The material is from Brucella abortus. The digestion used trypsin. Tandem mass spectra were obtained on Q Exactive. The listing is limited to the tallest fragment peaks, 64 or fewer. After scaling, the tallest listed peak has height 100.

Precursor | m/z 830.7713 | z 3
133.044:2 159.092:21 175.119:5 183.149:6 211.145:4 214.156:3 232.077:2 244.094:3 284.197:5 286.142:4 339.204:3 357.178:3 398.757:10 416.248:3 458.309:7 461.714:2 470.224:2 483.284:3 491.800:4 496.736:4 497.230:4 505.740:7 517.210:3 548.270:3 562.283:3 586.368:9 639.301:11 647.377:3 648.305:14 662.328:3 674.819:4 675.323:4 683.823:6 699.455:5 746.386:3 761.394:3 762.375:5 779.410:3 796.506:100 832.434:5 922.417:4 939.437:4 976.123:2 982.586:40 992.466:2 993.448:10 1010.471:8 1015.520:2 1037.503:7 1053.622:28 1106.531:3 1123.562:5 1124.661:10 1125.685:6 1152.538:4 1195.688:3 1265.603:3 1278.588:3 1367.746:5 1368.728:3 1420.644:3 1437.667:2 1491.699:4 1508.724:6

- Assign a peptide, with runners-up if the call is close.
  QIEGHTIC[Carbamidomethyl]ALGDAAAWPIQGLIR
Confidence: 99%

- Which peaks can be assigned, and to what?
  imm(C(cam)) at 133.044 | imm(W) at 159.092 | y1 at 175.119 | internal PI-CO at 183.149 | internal PI at 211.145 | a2 at 214.156 | internal C[Carbamidomethyl]A at 232.077 | internal GDA at 244.094 | internal GLI at 284.197 | internal LGD at 286.142 | internal PIQ at 339.204 | internal ALGD at 357.178 | y7++ at 398.757 | y4 at 458.309 | b8-NH3++ at 461.714 | b8++ at 470.224 | y8-NH3++ at 483.284 | y8++ at 491.800 | b9-H2O++ at 496.736 | b9-NH3++ at 497.230 | b9++ at 505.740 | b10++ at 562.283 | y5 at 586.368 | b12-H2O++ at 639.301 | b12++ at 648.305 | b13-H2O++ at 674.819 | b13-NH3++ at 675.323 | b13++ at 683.823 | y6 at 699.455 | b7-H2O at 761.394 | b7-NH3 at 762.375 | b7 at 779.410 | y7 at 796.506 | b8-NH3 at 922.417 | b8 at 939.437 | y8 at 982.586 | b9-H2O at 992.466 | b9-NH3 at 993.448 | b9 at 1010.471 | y9 at 1053.622 | b10-NH3 at 1106.531 | b10 at 1123.562 | y10 at 1124.661 | y11 at 1195.688 | b12-NH3 at 1278.588 | y13 at 1367.746 | b14-NH3 at 1420.644 | b14 at 1437.667 | b15-NH3 at 1491.699 | b15 at 1508.724

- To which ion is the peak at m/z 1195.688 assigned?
  That's y11 at m/z 1195.688, in other words the last 11 residues (AAAWPIQGLIR), charge 1+.